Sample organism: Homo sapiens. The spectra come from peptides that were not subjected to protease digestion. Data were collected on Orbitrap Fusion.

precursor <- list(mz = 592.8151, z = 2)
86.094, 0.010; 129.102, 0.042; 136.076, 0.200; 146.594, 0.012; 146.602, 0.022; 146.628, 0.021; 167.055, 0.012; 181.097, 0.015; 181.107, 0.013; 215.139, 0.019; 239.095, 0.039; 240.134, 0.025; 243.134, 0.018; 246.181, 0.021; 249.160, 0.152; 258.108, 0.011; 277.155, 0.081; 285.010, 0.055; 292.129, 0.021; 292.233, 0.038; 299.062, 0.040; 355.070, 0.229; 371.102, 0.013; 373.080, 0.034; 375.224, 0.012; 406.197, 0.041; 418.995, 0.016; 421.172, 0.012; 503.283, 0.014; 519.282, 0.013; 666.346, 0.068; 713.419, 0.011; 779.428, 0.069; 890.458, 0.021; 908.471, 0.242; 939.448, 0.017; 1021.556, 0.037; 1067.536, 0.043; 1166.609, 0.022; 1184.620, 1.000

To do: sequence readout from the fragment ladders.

The precursor ion (m/z 592.8151, charge 2+) has a neutral mass of 1183.616 Da.

From a start of water plus a proton (19.018), the y ions read from the C-terminal end:
y2 246.181: +227.163 = maybe K + V; order not shown
y3 375.224: +129.043 = E
y4 503.283: +128.059 = Q
y5 666.346: +163.063 = Y
y6 779.428: +113.082 = L/I
y7 908.471: +129.043 = E
y8 1021.556: +113.085 = L/I
Gap from the last y ion to MH+: 163.07 = Y

Series: b; read from: N-terminus; start: a proton (1.007):
b2 277.155: +276.148 = maybe L/I + Y; order not shown
b3 406.197: +129.042 = E
b4 519.282: +113.085 = L/I
b? 939.448: +420.166 = a stretch that the mass alone does not identify
b? 1067.536: +128.088 = K
Going from the last b ion to the whole peptide (MH+ minus water): 99.08 = V

This spectrum was matched to YLEIYQEKV, which has a computed mass of 1183.612 Da. The masses do not tell L from I, so that choice is not read from the ladders.

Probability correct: 99%
Ions assigned: Y immonium 136.076, y2 246.181, a2 249.160, b2 277.155, y3 375.224, b3 406.197, internal YQE 421.172, y4 503.283, b4 519.282, y5 666.346, y6 779.428, y7-18 890.458, y7 908.471, b7 939.448, y8 1021.556, b8 1067.536, precursor 1184.620